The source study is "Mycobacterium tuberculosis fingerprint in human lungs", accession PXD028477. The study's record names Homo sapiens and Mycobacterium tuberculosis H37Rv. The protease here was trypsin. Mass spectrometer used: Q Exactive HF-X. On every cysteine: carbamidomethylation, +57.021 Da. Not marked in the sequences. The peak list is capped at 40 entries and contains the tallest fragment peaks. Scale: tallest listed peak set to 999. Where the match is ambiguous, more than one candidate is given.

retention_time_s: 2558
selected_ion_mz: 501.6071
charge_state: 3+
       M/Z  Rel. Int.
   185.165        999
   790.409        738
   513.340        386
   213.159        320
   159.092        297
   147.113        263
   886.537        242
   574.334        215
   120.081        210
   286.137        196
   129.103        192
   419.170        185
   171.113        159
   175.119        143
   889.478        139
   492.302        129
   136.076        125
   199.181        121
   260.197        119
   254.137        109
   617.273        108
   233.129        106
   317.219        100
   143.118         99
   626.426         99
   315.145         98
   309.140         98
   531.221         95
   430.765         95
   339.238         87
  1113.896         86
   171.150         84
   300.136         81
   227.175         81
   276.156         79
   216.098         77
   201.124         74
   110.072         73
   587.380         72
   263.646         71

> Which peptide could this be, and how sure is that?
DRM(+15.99)PTPYLPVGLK, 99%

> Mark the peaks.
129.103 [y1-H2O]; 136.076 [Y immonium]; 147.113 [y1]; 260.197 [y2]; 300.136 [b5-H2O++]; 309.140 [b5++]; 317.219 [y3]; 419.170 [b3]; 513.340 [y5]; 617.273 [b5]; 626.426 [y6]; 886.537 [y8]

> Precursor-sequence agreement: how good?
The error is +2.1 ppm relative to the theoretical m/z of 501.6060.

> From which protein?
Conserved protein (Rv1769, O06802, Mycobacterium tuberculosis), residues 334 to 346.

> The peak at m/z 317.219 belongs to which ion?
m/z 317.219 is labelled y3, which refers to the last 3 residues (GLK), charge 1+.